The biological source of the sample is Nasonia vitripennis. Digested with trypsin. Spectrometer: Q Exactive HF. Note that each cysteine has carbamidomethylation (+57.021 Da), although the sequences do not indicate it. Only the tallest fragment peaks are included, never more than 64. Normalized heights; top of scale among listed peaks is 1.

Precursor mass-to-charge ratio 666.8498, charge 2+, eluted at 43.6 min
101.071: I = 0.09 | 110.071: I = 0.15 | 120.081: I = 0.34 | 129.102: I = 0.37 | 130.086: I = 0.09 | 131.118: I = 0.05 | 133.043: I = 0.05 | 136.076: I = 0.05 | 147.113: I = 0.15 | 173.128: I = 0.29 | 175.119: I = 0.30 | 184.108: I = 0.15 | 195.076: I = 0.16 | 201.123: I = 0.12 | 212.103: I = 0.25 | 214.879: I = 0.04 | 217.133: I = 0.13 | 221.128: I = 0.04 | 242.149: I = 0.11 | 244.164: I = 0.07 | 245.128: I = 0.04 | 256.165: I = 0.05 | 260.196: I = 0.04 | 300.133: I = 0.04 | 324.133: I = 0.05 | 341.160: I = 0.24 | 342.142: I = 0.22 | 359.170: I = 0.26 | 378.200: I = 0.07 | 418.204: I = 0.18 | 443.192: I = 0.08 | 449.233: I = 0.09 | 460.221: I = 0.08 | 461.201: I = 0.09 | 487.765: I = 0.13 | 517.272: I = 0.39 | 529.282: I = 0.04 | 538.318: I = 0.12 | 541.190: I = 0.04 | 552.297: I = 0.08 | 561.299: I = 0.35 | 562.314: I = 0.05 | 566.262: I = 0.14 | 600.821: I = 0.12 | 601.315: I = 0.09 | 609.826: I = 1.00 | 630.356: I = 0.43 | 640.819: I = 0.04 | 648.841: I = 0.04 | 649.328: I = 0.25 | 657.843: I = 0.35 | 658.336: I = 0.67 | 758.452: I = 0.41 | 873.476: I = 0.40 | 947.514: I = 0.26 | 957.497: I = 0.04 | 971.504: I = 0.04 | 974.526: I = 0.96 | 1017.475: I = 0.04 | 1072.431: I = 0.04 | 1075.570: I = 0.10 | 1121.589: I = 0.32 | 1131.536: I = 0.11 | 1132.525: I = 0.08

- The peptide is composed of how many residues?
  Residue count: 11.

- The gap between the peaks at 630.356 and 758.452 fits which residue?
  Here the gap is 128.096, a match for lysine (K) with its residue mass of 128.095.

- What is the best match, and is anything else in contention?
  {"NPFTDKLVNER": "99%"}

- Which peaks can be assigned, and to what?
    120.081 imm(F)
  175.119 y1
  184.108 a2
  195.076 b2-NH3
  212.103 b2
  217.133 internal PF-CO
  245.128 internal PF
  341.160 b3-H2O
  342.142 b3-NH3
  359.170 b3
  418.204 y3
  443.192 b4-NH3
  460.221 b4
  461.201 internal PFTD
  487.765 y8²⁺
  517.272 y4
  552.297 y9-H2O²⁺
  561.299 y9²⁺
  600.821 y10-H2O²⁺
  601.315 y10-NH3²⁺
  609.826 y10²⁺
  630.356 y5
  657.843 precursor-H2O²⁺
  658.336 precursor-NH3²⁺
  758.452 y6
  873.476 y7
  957.497 y8-NH3
  974.526 y8
  1121.589 y9

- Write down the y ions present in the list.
  y1, y3, y4, y5, y6, y7, y8, y9 and y10.

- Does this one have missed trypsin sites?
  Total missed: 1 (after K6).